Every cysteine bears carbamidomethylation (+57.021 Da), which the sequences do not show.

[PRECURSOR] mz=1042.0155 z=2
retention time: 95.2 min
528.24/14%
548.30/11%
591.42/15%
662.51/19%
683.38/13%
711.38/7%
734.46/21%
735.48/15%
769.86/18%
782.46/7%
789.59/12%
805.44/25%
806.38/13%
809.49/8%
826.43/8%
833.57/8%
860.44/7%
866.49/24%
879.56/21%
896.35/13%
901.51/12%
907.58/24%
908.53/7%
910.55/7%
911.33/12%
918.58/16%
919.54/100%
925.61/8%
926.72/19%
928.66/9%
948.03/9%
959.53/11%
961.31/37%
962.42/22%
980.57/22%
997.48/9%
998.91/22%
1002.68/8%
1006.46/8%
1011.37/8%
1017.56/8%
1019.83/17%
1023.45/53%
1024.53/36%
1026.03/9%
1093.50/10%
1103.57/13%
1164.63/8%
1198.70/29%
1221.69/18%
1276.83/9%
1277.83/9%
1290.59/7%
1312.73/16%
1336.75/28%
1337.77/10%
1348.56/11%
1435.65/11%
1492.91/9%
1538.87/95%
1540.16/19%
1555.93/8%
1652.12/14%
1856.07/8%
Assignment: STINTMVDQLNGFASEVTR 0.99
Theoretical neutral mass: 2082.0052 Da
Precursor error: +5.4 ppm
Bond coverage: 9 of 18
Taxon: Myxococcus xanthus
Stretches of unproven order: S1-T2, I3-V7, S15-R19
Annotated peaks:
528.24/14% ?
548.30/11% ?
591.42/15% y5+
662.51/19% y6+
683.38/13% ?
711.38/7% ?
734.46/21% ?
735.48/15% ?
769.86/18% ?
782.46/7% ?
789.59/12% ?
805.44/25% ?
806.38/13% ?
809.49/8% y7+
826.43/8% ?
833.57/8% ?
860.44/7% ?
866.49/24% y8+
879.56/21% ?
896.35/13% ?
901.51/12% ?
907.58/24% ?
908.53/7% ?
910.55/7% ?
911.33/12% ?
918.58/16% ?
919.54/100% ?
925.61/8% ?
926.72/19% ?
928.66/9% ?
948.03/9% y17++
959.53/11% ?
961.31/37% ?
962.42/22% ?
980.57/22% y9+
997.48/9% ?
998.91/22% ?
1002.68/8% ?
1006.46/8% ?
1011.37/8% ?
1017.56/8% ?
1019.83/17% ?
1023.45/53% ?
1024.53/36% ?
1026.03/9% ?
1093.50/10% y10+
1103.57/13% b10+
1164.63/8% ?
1198.70/29% ?
1221.69/18% y11+
1276.83/9% ?
1277.83/9% ?
1290.59/7% ?
1312.73/16% ?
1336.75/28% y12+
1337.77/10% y12+ M+1
1348.56/11% ?
1435.65/11% ?
1492.91/9% b14+
1538.87/95% ?
1540.16/19% ?
1555.93/8% ?
1652.12/14% ?
1856.07/8% ?

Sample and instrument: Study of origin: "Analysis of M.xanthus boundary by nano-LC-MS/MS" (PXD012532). Source species: Myxococcus xanthus DK 1622. Experimental condition: strain: DK1622; material: colony cells from interaction zone; medium: CTT agar (1.5%); pairing: wild type with wild type (non-boundary); genotype: wild type. Protein cleavage by trypsin. MS instrument: LTQ Orbitrap Velos | fragmentation: CID. Low-resolution MS/MS; allow 0.5 m/z on fragment masses.